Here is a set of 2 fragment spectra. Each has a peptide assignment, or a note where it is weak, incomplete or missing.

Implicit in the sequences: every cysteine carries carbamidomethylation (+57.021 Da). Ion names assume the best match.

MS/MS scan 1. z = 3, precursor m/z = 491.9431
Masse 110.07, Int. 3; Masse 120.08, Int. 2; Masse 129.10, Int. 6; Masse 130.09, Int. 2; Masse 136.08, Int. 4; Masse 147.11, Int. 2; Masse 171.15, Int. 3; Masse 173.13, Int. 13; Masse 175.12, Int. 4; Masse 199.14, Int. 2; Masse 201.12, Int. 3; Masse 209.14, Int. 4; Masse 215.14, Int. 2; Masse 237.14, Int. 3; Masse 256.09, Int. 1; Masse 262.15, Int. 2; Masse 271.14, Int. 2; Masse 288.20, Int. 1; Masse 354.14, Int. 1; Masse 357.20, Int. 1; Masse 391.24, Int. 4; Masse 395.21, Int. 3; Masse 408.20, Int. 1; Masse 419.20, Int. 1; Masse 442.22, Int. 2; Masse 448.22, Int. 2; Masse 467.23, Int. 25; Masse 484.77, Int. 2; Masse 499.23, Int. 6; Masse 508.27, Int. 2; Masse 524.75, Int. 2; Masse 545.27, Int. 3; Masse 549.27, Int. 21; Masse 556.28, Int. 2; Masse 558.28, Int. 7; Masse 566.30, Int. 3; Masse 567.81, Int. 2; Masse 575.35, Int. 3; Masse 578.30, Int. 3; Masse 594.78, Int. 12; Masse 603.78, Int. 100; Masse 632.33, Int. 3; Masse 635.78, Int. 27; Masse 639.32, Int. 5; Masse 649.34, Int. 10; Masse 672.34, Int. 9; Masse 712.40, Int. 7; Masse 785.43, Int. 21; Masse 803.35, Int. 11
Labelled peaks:
imm H 110.07
y1-H2O 129.10
y1-NH3 130.09
y1 147.11
a2 209.14
b2 237.14
b4 408.20
b11-H2O++ 549.27
b11++ 558.28
y5 575.35
b6 578.30
b7 649.34
y6 712.40
Proposed sequence: HVNGVAAIHSELVK
Assignment confidence: 0.99
Mods: none
Monoisotopic mass: 1472.8100 Da
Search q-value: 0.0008
Organism: Toxoplasma gondii
Measured neutral mass: 1472.807 Da
Stretches of unproven order: H1-V2, N3-G4, V5-A6, S10-E11, L12-V13

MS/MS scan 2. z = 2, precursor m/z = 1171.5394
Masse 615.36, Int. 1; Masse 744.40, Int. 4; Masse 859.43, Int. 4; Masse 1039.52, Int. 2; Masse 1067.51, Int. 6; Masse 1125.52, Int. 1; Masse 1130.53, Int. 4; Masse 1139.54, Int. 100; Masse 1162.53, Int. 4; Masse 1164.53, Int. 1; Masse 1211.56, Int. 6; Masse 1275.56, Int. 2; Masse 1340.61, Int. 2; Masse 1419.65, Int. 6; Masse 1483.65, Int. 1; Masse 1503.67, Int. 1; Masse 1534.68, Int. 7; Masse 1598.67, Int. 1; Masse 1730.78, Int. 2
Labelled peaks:
y6 615.36
y7 744.40
y8 859.43
a8 1039.52
b8 1067.51
p-CH4SO++ 1139.54
p-H2O++ 1162.53
y12-CH4SO 1211.56
y12 1275.56
y13-CH4SO 1340.61
b12-CH4SO 1419.65
b12 1483.65
y14-CH4SO 1503.67
b13-CH4SO 1534.68
b13 1598.67
Proposed sequence: YRVENLYEGPM(ox)DDEAAQGIR
Assignment confidence: 0.60
Lower-ranked matches: anything else - 0.40
Measured neutral mass: 2341.064 Da

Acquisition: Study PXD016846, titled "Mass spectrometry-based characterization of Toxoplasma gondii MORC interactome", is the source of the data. Species in the dataset: Toxoplasma gondii RH and Toxoplasma gondii PRU. The study asks which proteins bind the Toxoplasma gondii MORC protein, a transcriptional repressor of sexual commitment. HA-Flag-tagged MORC was affinity purified from tachyzoites of two strains (RH and Pru, both lacking ku80), and the co-purified proteins were separated by gel and identified by tandem mass spectrometry. Experimental condition: genotype: HA-Flag-tagged MORC, ku80 knockout; material: parasite cell extract, affinity purified eluate gel band; treatment: anti-FLAG pull-down of MORC. Protein cleavage by trypsin.